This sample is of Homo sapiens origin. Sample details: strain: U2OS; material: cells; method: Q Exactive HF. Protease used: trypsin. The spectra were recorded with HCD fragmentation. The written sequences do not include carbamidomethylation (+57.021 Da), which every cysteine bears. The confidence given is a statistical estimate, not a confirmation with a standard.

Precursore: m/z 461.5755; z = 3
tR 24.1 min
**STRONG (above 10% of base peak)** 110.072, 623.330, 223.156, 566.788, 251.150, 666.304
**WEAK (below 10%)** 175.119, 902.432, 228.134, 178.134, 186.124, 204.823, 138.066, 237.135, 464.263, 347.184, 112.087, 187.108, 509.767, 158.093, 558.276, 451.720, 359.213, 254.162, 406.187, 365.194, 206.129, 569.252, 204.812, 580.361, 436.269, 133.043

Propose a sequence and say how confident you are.
HLNVPRPYACR, 99%

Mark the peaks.
- y1, 175.119
- y3, 406.187
- y4, 569.252
- y5, 666.304
- y8++, 509.767
- y9++, 566.788
- y10++, 623.330
- b2, 251.150
- b3, 365.194
- b4, 464.263
- b6++, 359.213
- y1-NH3, 158.093
- y7-NH3, 902.432
- y7-NH3++, 451.720
- y9-NH3++, 558.276
- b3-H2O, 347.184
- a2, 223.156
- a4, 436.269
- int LN, 228.134
- int PR, 254.162
- Imm-H, 110.072
- Imm-R-NH3, 112.087
- Imm-C(cam), 133.043

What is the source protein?
Zinc finger protein 644 (ZNF644, Q9H582), residues 441 to 451.

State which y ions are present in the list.
y1, y3, y4, y5, y8, y9 and y10.

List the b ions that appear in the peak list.
b2, b3, b4 and b6.